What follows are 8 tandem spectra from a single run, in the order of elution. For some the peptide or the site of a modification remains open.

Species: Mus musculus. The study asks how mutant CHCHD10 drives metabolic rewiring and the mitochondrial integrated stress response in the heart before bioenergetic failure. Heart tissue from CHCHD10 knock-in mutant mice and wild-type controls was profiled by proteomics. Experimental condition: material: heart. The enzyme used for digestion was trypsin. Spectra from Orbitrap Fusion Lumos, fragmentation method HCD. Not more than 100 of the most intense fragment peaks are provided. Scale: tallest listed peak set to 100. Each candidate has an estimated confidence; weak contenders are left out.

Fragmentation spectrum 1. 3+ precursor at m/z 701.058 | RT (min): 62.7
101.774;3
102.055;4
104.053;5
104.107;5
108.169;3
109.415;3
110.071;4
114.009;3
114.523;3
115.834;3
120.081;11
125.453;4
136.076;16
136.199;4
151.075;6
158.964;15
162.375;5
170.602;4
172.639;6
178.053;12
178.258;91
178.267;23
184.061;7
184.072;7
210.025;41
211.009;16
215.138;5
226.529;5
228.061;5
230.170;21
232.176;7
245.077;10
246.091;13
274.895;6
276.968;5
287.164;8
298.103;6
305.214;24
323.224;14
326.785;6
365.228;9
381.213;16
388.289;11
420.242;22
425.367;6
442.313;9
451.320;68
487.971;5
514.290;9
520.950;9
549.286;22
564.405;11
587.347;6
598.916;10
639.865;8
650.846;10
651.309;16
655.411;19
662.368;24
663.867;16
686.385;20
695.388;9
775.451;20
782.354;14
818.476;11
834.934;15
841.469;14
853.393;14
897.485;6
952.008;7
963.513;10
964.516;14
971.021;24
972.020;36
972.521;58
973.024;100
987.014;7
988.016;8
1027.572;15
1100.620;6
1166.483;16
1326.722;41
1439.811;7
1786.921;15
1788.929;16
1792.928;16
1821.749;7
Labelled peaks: y1 +K(tmtpro) = 451.320; y6 = 1027.572; y6^2 = 514.290; y9 +PTT = 1326.722; y9^2 = 663.867; y10 +L = 1439.811; y12^2 +EI = 841.469; b1 +(tmtpro)-D = 420.242; b2 +E = 549.286; b3 +I = 662.368; b4 +L = 775.451; prec-17^3 = 695.388; imm. E = 102.055; whole tag = 305.214
Top hit: (tmtpro)-DEILPTTPISEQK(tmtpro) and a sodium ion in place of a proton (+21.982 Da), position not fixed by the fragments (fairly confident, 90%)

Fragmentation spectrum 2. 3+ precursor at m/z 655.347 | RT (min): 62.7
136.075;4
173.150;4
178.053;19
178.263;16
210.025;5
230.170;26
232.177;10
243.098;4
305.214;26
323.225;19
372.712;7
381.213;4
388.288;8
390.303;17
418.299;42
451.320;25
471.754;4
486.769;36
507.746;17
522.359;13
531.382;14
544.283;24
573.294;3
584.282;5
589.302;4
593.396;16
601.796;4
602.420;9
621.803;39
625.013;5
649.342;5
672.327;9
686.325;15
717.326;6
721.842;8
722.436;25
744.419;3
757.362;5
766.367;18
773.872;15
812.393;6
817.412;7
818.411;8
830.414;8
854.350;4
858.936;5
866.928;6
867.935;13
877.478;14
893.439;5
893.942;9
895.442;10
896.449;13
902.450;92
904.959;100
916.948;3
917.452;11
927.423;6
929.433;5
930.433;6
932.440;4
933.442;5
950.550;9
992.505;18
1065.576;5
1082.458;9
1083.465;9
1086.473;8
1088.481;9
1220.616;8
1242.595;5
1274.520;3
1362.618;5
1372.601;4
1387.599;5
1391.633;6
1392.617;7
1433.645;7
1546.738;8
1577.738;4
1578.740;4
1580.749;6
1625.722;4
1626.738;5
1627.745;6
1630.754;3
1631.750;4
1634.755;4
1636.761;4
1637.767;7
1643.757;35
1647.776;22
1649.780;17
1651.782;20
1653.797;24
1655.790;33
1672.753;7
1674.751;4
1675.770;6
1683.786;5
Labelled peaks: y1 +K(tmtpro) = 451.320; y2 +A = 522.359; y3 +A = 593.396; y4 +E = 722.436; y6^2 +LD(na) = 486.769; y7^2 +D = 544.283; y8^2 +D = 601.796; y9 +C(cam) = 1362.618; y10 +A = 1433.645; y10^2 = 717.326; y11 +L = 1546.738; y11^2 = 773.872; b1 +(tmtpro)-I = 418.299; b2 +L = 531.382; b3 +A = 602.420; b5 +C(cam)D = 877.478; b6 +D = 992.505; b8 +LD(na) = 1242.595; a1 = 390.303; prec-18^3 = 649.342; whole tag = 305.214
Top hit: (tmtpro)-ILAC(cam)DDLDEAAK(tmtpro) with a sodium ion in place of a proton (+21.982 Da) (unlocalised) (fairly confident, 90%)

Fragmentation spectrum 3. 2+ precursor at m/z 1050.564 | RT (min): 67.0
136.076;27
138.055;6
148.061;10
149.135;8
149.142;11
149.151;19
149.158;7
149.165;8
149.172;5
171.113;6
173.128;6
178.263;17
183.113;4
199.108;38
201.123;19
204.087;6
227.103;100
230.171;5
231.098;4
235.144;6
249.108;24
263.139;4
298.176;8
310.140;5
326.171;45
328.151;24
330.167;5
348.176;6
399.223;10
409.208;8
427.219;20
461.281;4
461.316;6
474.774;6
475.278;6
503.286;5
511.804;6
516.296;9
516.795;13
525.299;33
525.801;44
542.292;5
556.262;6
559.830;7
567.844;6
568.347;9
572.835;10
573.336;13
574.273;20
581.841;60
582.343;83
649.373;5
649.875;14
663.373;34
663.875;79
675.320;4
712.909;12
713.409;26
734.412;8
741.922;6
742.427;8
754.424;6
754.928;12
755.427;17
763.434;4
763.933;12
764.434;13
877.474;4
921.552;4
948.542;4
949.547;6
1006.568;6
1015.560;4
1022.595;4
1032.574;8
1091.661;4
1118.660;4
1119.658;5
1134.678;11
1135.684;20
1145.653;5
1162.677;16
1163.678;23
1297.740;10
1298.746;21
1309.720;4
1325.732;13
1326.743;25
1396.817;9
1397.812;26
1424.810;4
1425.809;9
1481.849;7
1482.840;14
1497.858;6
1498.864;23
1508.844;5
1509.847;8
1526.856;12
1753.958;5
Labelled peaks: y1 +E = 148.061; y2 +T = 249.108; y3 +V = 348.176; y5 +PE = 574.273; y6 +T = 675.320; b1 +(tmtpro)-R = 461.316; b4 +GSE = 734.412; b6 +TL = 948.542; b8 +TL = 1162.677; b8^2 = 581.841; b9 +Y = 1325.732; b9^2 = 663.373; b10 +V = 1424.810; b10^2 = 712.909; b11^2 +T = 763.434; y2-18 = 231.098; y3-18 = 330.167; y5-18 = 556.262; b7-17 = 1032.574; b8-17 = 1145.653; b8-18^2 = 572.835; b11-18^2 = 754.424; a8 = 1134.678; a9 = 1297.740; a10 = 1396.817; int(VTP) = 298.176; int(TPE-18) = 310.140; int(PEV) = 326.171; int(TPE) = 328.151; int(VTPE) = 427.219; imm. Y = 136.076; b8-18^2 isotope = 573.336; b8^2 isotope = 582.343; b9^2 isotope = 663.875; b10^2 isotope = 713.409; b11-18^2 isotope = 754.928; b11-18^2 2nd isotope = 755.427; b11^2 isotope = 763.933; b11^2 2nd isotope = 764.434; b6 isotope = 949.547; a8 isotope = 1135.684; b8 isotope = 1163.678; a9 isotope = 1298.746; b9 isotope = 1326.743; a10 isotope = 1397.812; b10 isotope = 1425.809
Top hit: (tmtpro)-RGSETLTLYVTPEVTE picked at isotope +1 (confident, 99%)

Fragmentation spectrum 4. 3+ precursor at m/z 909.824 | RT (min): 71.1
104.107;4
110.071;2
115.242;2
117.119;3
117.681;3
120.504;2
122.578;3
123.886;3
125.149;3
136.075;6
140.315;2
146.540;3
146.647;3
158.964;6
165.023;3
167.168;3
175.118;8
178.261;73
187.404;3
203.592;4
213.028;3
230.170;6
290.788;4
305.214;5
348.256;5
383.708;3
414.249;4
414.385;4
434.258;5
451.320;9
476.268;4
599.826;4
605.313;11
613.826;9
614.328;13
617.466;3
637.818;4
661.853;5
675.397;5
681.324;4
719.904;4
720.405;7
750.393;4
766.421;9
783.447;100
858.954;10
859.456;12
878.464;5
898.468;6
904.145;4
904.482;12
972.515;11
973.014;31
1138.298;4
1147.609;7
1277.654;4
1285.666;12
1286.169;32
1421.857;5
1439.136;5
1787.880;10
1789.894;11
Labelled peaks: y1 +R = 175.118; y7 = 783.447; y8 +D = 898.468; b1 +(tmtpro)-E = 434.258; b4 +GAI = 675.397; b8^2 = 613.826; b10^2 +LV = 719.904; b14^2 = 972.515; y7-17 = 766.421; y7-17^2 = 383.708; b6-17^2 = 476.268; b8-17^2 = 605.313; b9-17^2 = 661.853; imm. H = 110.071; imm. Y = 136.075; whole tag = 305.214; b8^2 isotope = 614.328; b10^2 isotope = 720.405; b14^2 isotope = 973.014
Top hit: (tmtpro)-EGAIHREELVYNLDPLNNLGR picked at isotope +1 (leaning, 65%) / (tmtpro)-EGAIHREELVYN(deam)LDPLNNLGR (doubtful, 20%)

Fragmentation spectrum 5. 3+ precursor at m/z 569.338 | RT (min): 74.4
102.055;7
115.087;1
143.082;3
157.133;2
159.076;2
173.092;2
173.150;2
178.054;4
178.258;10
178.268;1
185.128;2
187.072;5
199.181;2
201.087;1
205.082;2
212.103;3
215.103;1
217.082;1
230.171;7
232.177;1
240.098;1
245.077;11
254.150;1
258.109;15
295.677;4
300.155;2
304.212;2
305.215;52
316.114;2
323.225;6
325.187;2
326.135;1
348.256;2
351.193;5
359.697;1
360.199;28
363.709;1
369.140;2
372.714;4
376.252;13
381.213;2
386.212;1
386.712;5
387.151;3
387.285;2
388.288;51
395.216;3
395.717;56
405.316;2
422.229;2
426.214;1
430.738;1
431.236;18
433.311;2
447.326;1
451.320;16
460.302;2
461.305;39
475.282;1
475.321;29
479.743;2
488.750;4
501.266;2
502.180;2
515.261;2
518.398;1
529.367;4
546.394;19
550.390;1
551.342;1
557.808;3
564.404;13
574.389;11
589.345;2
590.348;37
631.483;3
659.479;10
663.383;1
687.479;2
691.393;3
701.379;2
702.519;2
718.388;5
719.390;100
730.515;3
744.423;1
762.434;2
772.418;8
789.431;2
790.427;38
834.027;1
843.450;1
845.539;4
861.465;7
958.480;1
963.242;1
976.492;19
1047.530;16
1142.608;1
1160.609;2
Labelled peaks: nothing assigned
Top hit: no reliable match

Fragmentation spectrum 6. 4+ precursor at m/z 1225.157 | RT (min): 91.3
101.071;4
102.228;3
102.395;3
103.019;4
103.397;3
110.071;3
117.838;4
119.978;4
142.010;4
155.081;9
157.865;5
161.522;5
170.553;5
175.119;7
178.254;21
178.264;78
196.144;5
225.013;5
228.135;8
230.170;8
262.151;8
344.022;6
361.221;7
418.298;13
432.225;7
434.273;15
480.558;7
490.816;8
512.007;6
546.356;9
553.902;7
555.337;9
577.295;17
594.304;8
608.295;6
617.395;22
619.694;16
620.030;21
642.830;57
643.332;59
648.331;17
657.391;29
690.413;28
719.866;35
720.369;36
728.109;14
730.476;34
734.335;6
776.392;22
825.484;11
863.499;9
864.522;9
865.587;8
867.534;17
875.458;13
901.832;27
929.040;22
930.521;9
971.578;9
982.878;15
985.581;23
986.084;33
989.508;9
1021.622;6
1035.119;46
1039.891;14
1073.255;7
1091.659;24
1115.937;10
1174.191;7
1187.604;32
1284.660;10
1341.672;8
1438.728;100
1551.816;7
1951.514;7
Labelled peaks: y1 +R = 175.119; y2 +S = 262.151; y3 +V = 361.221; y5 +SE = 577.295; y6 +A = 648.331; y7 +Q = 776.392; y8 +V = 875.458; y9 +N = 989.508; y11 +PT = 1187.604; y11^2 = 594.304; y12 +P = 1284.660; y12^2 = 642.830; y13 +G = 1341.672; y14 +P = 1438.728; y14^2 = 719.866; y15 +I = 1551.816; b1 +(tmtpro)-L = 418.298; b2 +Q = 546.356; b3 +A = 617.395; b4 +I = 730.476; b5 +H = 867.534; b5^2 = 434.273; b6^2 +L = 490.816; b7^2 +E = 555.337; b10^2 +GEK(tmtpro) = 864.522; b11^2 +E = 929.040; b11^3 = 619.694; b12^2 +I = 985.581; b12^3 = 657.391; b13^2 +V = 1035.119; b13^3 = 690.413; b14^2 +I = 1091.659; b14^3 = 728.109; b17^3 +YQD = 863.499; b18^3 +D = 901.832; b22^3 = 1039.891; int(PG) = 155.081; int(VQ) = 228.135; imm. Q = 101.071; imm. H = 110.071; b11^3 isotope = 620.030; y12^2 isotope = 643.332; y14^2 isotope = 720.369; b12^2 isotope = 986.084
Top hit: (tmtpro)-LQAIHLEGEK(tmtpro)EIVIYQDDLEGDVQIPGPPTNVQASEVSR picked at isotope +2 (fairly confident, 95%)

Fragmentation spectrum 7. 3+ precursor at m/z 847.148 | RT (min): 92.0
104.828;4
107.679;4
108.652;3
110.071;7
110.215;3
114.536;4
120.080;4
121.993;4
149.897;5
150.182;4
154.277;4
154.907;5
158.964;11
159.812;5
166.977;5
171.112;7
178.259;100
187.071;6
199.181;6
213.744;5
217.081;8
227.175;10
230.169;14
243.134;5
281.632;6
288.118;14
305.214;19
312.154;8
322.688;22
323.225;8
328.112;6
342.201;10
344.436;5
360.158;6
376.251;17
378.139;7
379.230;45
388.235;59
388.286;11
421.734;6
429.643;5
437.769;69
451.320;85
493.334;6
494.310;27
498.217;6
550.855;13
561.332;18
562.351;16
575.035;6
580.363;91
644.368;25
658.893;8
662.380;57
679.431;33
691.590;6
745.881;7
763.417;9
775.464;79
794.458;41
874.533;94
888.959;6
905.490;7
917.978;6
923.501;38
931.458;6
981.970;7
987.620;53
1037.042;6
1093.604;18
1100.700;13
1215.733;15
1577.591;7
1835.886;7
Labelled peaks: y1 +K(tmtpro) = 451.320; y2 +E = 580.363; y3 +V = 679.431; y4 +D = 794.458; y5 +E = 923.501; y7 +GL = 1093.604; b1 +(tmtpro)-A = 376.251; b3 +GQ = 561.332; b4 +T = 662.380; b5 +L = 775.464; b6 +V = 874.533; b7 +L = 987.620; b8 +L = 1100.700; b9 +D = 1215.733; y2-18 = 562.351; y5-18 = 905.490; b4-18 = 644.368; int(GL) = 171.112; int(EG) = 187.071; int(LL-28) = 199.181; int(DT) = 217.081; int(LL) = 227.175; int(LE) = 243.134; int(TEG) = 288.118; int(LLD) = 342.201; whole tag = 305.214
Top hit: (tmtpro)-AGQTLVLLDTEGLEDVEK(tmtpro) picked at isotope +1 (confident, 99%)

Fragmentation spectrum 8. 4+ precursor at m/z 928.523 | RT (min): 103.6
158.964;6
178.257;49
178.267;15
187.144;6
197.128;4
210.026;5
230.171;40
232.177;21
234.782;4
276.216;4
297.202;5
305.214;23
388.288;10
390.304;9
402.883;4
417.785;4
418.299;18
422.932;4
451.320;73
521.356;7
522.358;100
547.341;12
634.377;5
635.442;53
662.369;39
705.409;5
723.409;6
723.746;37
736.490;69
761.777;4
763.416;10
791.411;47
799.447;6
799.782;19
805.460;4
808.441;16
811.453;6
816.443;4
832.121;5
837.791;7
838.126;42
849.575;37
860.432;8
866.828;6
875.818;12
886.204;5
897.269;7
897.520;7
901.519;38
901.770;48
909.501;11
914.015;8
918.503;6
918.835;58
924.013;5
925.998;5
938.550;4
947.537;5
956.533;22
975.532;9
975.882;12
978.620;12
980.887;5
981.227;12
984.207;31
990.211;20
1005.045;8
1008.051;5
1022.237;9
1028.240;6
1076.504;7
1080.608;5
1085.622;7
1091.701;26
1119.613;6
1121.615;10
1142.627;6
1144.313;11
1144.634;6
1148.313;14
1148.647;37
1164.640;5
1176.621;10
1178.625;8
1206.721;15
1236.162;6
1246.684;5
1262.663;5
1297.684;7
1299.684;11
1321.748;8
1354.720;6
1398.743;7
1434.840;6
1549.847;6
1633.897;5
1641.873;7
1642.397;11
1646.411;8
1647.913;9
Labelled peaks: y1 +K(tmtpro) = 451.320; y2 +A = 522.358; y3 +L = 635.442; y4 +T = 736.490; y5 +L = 849.575; y6 +E = 978.620; y7 +L = 1091.701; y8 +D = 1206.721; y9 +D = 1321.748; y10 +I = 1434.840; y15^3 = 886.204; b1 +(tmtpro)-L = 418.299; b2 +E = 547.341; b3 +D = 662.369; b4 +E = 791.411; a1 = 390.304; a3 = 634.377; a4 = 763.416; whole tag = 305.214
Top hit: (tmtpro)-LEDEC(cam)TELK(tmtpro)K(tmtpro)DIDDLELTLAK(tmtpro) picked at isotope +3 (fairly confident, 90%)